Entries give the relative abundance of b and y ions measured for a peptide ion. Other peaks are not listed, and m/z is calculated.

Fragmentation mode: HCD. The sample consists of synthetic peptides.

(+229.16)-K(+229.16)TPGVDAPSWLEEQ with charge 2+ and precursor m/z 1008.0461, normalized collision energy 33
147.076   34 = y1
276.119   16 = y2
405.162   7 = y3
518.246   8 = y4
564.345   61 = b7++
587.428   39 = b1
612.871   26 = b8++
656.387   100 = b9++
688.476   46 = b2
704.325   5 = y5
749.427   64 = b10++
805.969   45 = b11++
842.550   5 = b4
870.490   50 = b12++
888.410   14 = y7
935.012   24 = b13++
941.618   13 = b5
959.447   9 = y8
1056.645   72 = b6
1127.682   46 = b7
1224.735   1 = b8
1311.767   12 = b9
1327.616   3 = y12
1497.847   7 = b10
1610.931   3 = b11

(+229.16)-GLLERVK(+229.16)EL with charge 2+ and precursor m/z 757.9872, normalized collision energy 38
287.192   41 = b1
399.755   10 = b5++
400.276   46 = b2
437.290   44 = y5++
501.811   5 = y6++
513.360   26 = b3
558.353   8 = y7++
614.895   8 = y8++
618.402   31 = y3
627.919   38 = b7++
642.402   44 = b4
692.440   100 = b8++
717.471   36 = y4
798.503   18 = b5
873.572   26 = y5
897.572   8 = b6
1002.615   8 = y6
1115.699   15 = y7
1228.783   10 = y8

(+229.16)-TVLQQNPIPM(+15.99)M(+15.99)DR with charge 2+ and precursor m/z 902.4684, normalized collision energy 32
175.119   69 = y1
290.146   12 = y2
331.218   60 = b1
430.286   79 = b2
437.181   3 = y3
543.370   68 = b3
584.217   1 = y4
671.429   57 = b4
681.269   28 = y5
799.488   53 = b5
891.406   16 = y7
913.530   100 = b6
1010.583   19 = b7
1123.667   86 = b8
1261.566   4 = y10
1374.650   5 = y11
1473.719   3 = y12
1629.818   2 = b12

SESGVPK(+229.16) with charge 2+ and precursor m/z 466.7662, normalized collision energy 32
217.082   12 = b2
304.114   2 = b3
361.135   6 = b4
376.276   6 = y1
460.204   4 = b5
473.328   100 = y2
572.397   2 = y3
629.418   4 = y4
716.450   7 = y5